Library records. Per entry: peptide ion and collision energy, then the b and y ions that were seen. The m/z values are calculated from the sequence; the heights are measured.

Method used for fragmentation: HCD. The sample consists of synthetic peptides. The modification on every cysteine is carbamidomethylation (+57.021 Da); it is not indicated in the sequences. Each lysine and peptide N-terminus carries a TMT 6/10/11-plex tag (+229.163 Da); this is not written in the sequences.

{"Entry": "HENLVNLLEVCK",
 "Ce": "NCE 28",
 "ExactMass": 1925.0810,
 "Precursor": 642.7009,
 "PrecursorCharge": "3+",
 "mz_values": [268.657, 305.661, 318.191, 362.203, 367.229, 376.276, 382.712, 411.737, 439.254, 468.759, 496.272, 525.301, 536.306, 581.843, 610.315, 635.375, 646.364, 695.898, 723.399, 764.417, 822.467, 877.501, 936.510, 990.586, 1049.594, 1104.628, 1162.678, 1291.721],
 "intensity_values": [8, 7, 5, 20, 1, 24, 1, 13, 2, 100, 1, 74, 66, 11, 4, 36, 23, 1, 7, 37, 10, 11, 7, 1, 5, 3, 2, 1],
 "ann": ["y2++", "b3++", "y3++", "b4++", "b1", "y1", "y4++", "b5++", "y5++", "b6++", "b2", "b7++", "y2", "b8++", "b3", "y3", "b9++", "b10++", "b4", "y4", "b5", "y5", "b6", "y6", "b7", "y7", "b8", "b9"]}

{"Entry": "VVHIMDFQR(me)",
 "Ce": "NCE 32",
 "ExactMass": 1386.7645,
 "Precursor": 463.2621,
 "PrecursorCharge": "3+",
 "mz_values": [189.135, 283.187, 317.193, 329.239, 339.729, 428.307, 462.762, 464.262, 565.366, 579.289, 710.329, 823.413],
 "intensity_values": [15, 60, 3, 30, 7, 100, 8, 41, 78, 39, 60, 16],
 "ann": ["y1", "b3++", "y2", "b1", "b4++", "b2", "b6++", "y3", "b3", "y4", "y5", "y6"]}

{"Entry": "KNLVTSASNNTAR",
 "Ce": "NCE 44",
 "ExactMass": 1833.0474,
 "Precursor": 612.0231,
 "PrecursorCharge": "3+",
 "mz_values": [175.119, 246.156, 294.218, 347.204, 351.239, 407.781, 457.315, 461.247, 507.839, 551.355, 575.290, 586.874, 630.390, 662.322, 687.411, 701.471, 733.359, 744.433, 814.555, 820.391, 921.438, 1020.507, 1133.591, 1247.634],
 "intensity_values": [78, 16, 20, 10, 100, 89, 46, 8, 33, 27, 8, 23, 19, 21, 21, 13, 13, 4, 6, 22, 46, 15, 7, 9],
 "ann": ["y1", "y2", "b1++", "y3", "b2++", "b3++", "b4++", "y4", "b5++", "b6++", "y5", "b7++", "b8++", "y6", "b9++", "b2", "y7", "b10++", "b3", "y8", "y9", "y10", "y11", "y12"]}

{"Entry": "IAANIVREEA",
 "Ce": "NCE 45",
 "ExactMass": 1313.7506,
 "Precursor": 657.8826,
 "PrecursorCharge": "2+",
 "mz_values": [343.254, 414.291, 484.316, 485.328, 504.241, 599.371, 603.310, 712.456, 716.394, 811.524, 830.437, 901.474, 972.511],
 "intensity_values": [30, 26, 6, 33, 5, 100, 5, 27, 3, 7, 7, 11, 12],
 "ann": ["b1", "b2", "b7++", "b3", "y4", "b4", "y5", "b5", "y6", "b6", "y7", "y8", "y9"]}

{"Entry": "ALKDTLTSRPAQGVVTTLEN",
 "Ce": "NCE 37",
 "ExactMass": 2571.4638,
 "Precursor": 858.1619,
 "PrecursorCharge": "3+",
 "mz_values": [133.061, 262.103, 301.207, 375.187, 386.278, 414.291, 443.792, 476.235, 494.316, 550.858, 577.283, 601.381, 644.897, 722.948, 771.474, 806.993, 871.022, 886.576, 899.533, 949.067, 998.601, 1049.125, 1099.649, 1156.191, 1220.712],
 "intensity_values": [56, 24, 22, 7, 9, 13, 100, 2, 17, 15, 2, 9, 4, 21, 5, 5, 12, 24, 32, 77, 46, 32, 32, 7, 4],
 "ann": ["y1", "y2", "b1", "y3", "b3++", "b2", "b4++", "y4", "b5++", "b6++", "y5", "b7++", "b8++", "b9++", "b10++", "b11++", "b12++", "b4", "b13++", "b14++", "b15++", "b16++", "b17++", "b18++", "b19++"]}